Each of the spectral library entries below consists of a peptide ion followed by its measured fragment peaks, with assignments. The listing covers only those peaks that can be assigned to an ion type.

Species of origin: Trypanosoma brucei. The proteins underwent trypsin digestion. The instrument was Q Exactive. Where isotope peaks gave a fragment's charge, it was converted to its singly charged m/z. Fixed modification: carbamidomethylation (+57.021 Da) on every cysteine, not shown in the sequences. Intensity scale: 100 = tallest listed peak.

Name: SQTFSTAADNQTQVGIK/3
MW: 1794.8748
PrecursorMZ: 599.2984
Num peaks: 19
101.07 22 imm. Q
120.08 41 imm. F
129.10 57 y1-H2O
130.09 45 y1-NH3
147.11 72 y1
199.07 20 b2-NH3
216.10 100 b2
221.13 31 internal-TF-CO
230.08 48 internal-DN
249.12 16 internal-TF
299.14 32 b3-H2O
317.15 41 b3
317.22 73 y3
416.29 48 y4
544.34 28 y5
645.40 98 y6
773.45 18 y7
985.49 22 y9-NH3
1002.52 29 y9
Match probability: 0.99

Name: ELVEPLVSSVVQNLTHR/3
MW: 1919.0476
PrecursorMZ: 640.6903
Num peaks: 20
102.06 15 a1
175.12 25 y1
183.15 28 internal-PL-CO
201.12 9 internal-VE-CO
211.14 36 internal-PL
215.14 54 a2
225.12 9 b2-H2O
229.12 19 internal-VE
243.13 31 b2
310.21 13 internal-PLV
324.19 16 b3-H2O
413.22 11 y3
768.41 25 y6
867.48 34 b8
966.54 11 y8
1053.58 22 b10
1140.61 78 y10
1239.69 44 y11
1449.82 100 y13
1560.84 17 y14-H2O
Match probability: 0.99

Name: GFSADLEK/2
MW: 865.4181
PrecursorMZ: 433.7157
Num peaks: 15
120.08 100 imm. F
129.10 19 y1-H2O
130.09 10 y1-NH3
147.11 19 y1
177.10 84 a2
201.12 9 internal-DL-CO
205.10 12 b2
229.12 5 internal-DL
258.15 10 y2-H2O
274.10 18 internal-SAD
276.16 11 y2
389.24 11 y3
504.27 11 y4
575.30 11 y5
662.34 57 y6
Match probability: 0.99

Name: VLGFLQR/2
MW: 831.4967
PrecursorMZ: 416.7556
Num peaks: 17
120.08 13 imm. F
158.09 1 y1-NH3
175.12 11 y1
185.17 40 a2
213.16 8 b2
233.17 4 internal-FL-CO
242.15 2 internal-LQ
261.16 1 internal-FL
270.18 2 b3
286.15 5 y2-NH3
303.18 2 y2
318.18 3 internal-LGF
399.24 3 b4-H2O
563.33 6 y4
603.33 3 y5-NH3
620.35 100 y5
733.44 22 y6
Match probability: 0.99